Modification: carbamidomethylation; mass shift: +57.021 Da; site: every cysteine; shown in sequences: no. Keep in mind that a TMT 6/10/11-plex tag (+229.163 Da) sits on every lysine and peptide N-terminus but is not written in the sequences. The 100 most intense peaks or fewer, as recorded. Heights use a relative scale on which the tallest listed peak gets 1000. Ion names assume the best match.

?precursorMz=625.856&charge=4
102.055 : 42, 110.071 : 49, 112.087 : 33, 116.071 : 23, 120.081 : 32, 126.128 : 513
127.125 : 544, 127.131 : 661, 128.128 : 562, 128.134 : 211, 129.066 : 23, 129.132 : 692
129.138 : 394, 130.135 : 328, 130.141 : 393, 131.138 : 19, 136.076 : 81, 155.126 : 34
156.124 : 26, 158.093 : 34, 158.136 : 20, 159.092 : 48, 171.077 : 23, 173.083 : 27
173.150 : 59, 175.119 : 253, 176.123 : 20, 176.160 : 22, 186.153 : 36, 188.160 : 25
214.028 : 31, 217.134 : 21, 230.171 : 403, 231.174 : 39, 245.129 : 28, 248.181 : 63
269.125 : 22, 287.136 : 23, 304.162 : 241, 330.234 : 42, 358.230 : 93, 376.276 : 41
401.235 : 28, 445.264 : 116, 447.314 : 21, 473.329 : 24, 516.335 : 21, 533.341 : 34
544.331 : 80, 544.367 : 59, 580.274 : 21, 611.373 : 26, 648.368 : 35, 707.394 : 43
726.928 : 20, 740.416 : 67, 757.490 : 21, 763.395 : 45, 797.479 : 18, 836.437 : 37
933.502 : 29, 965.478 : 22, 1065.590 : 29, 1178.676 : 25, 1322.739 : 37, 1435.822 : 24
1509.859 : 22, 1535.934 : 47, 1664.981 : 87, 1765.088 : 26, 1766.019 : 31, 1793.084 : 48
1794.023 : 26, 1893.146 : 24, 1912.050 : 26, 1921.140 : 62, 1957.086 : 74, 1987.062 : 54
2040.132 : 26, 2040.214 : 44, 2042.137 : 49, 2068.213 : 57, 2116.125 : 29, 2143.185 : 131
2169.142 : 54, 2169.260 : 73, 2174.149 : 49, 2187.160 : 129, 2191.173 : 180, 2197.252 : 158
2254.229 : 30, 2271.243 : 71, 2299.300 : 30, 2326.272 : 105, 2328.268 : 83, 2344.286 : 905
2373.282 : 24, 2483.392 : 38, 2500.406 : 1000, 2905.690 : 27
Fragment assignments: y1 +R at 175.119 | y2 +E at 304.162 | y4 +FE at 580.274 | y6 +KQ at 1065.590 | y7 +L at 1178.676 | y8 +K at 1535.934 | y9 +E at 1664.981 | y10 +E at 1794.023 | y11 +Y at 1957.086 | y13 +SV at 2143.185 | b1 +Q at 358.230 | b2 +S at 445.264 | b3 +V at 544.331 | b4 +Y at 707.394 | b5 +E at 836.437 | b6 +E at 965.478 | b7 +K at 1322.739 | b8 +L at 1435.822 | b9 +K at 1793.084 | b10 +Q at 1921.140 | b11 +F at 2068.213 | b12 +E at 2197.252 | y1-NH3 at 158.093 | y2-NH3 at 287.136 | a1 at 330.234 | a3 at 516.335 | a9 at 1765.088 | a10 at 1893.146 | a11 at 2040.214 | a12 at 2169.260 | p at 2500.406 | E immonium at 102.055 | R-NH3 immonium at 112.087 | F immonium at 120.081 | Y immonium at 136.076 | cleaved tag at 230.171 | reporter ion at 126.128 | reporter ion at 127.125 | reporter ion at 127.131 | reporter ion at 128.128 | reporter ion at 128.134 | reporter ion at 129.132 | reporter ion at 129.138 | reporter ion at 130.135 | reporter ion at 130.141 | reporter ion at 131.138 | y1 isotope at 176.123 | cleaved tag isotope at 231.174
Candidate: QSVYEEKLKQFEER
Certainty: secure, 99%
Next best: none close
Modified residues: only the fixed ones
Calculated mass: 2499.3942 Da
Intensity explained: 73%
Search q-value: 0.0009
Protein: Eukaryotic translation initiation factor 3 subunit A (EIF3A, Q14152)
Organism: Homo sapiens
Residues whose order the peaks leave open: none

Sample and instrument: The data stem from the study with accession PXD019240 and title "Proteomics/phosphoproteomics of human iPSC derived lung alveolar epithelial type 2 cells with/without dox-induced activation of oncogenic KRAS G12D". Material from Homo sapiens was analysed. The sample: strain: iPSC line with NKX2-1 GFP and SFTPC tdTomato reporters; material: iPSC-derived alveolar epithelial type 2 cells; genotype: doxycycline-inducible KRAS G12D in AAVS1; extract: whole proteome; tmt mix: doxycycline vs vehicle. Digestion enzyme: trypsin. Spectrometer: Q Exactive HF-X. Peaks come from MaxQuant's processed lists, in which most multiply charged fragments are given as 1+.